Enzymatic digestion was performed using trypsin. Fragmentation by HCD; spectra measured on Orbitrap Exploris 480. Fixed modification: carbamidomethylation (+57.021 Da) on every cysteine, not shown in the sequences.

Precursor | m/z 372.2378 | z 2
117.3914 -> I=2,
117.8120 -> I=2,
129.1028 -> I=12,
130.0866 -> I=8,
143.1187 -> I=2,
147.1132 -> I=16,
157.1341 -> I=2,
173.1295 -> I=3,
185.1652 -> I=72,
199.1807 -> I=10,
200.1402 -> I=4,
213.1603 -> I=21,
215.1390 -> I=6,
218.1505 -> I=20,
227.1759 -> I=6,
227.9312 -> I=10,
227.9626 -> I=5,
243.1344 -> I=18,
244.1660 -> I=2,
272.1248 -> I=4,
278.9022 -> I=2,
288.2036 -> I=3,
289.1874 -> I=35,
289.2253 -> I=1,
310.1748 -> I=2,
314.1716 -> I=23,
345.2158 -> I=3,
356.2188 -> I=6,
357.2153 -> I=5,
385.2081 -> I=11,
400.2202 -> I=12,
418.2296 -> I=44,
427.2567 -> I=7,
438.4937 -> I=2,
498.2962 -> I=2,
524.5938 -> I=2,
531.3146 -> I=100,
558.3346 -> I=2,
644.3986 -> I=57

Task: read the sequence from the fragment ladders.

With a charge of 2+, the precursor at m/z 372.2378 amounts to 742.461 Da as a neutral molecule.

y ladder as read from the C-terminus, with water plus a proton (19.018) as the base:
y1 147.1132: +128.0954 = K
y2 218.1505: +71.0373 = A
y3 289.1874: +71.0369 = A
y4 418.2296: +129.0422 = E
y5 531.3146: +113.0850 = L/I
y6 644.3986: +113.0840 = L/I
The whole peptide (MH+) lies 99.07 above the last y ion, matching V

The spectrum is assigned to VLIEAAK, calculated mass 742.459 Da. The mass differences alone cannot distinguish L from I.

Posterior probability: 99%
Identified fragments: 147.1132 = y1 +K, 218.1505 = y2 +A, 289.1874 = y3 +A, 418.2296 = y4 +E, 531.3146 = y5 +I, 644.3986 = y6 +L, 213.1603 = b2 +VL, 129.1028 = y1-H2O, 130.0866 = y1-NH3, 200.1402 = y2-H2O, 400.2202 = y4-H2O, 185.1652 = a2, 199.1807 = int. LI-CO, 215.1390 = int. IE-CO, 227.1759 = int. LI, 243.1344 = int. IE, 272.1248 = int. EAA, 314.1716 = int. IEA, 356.2188 = int. LIE, 385.2081 = int. IEAA, 427.2567 = int. LIEA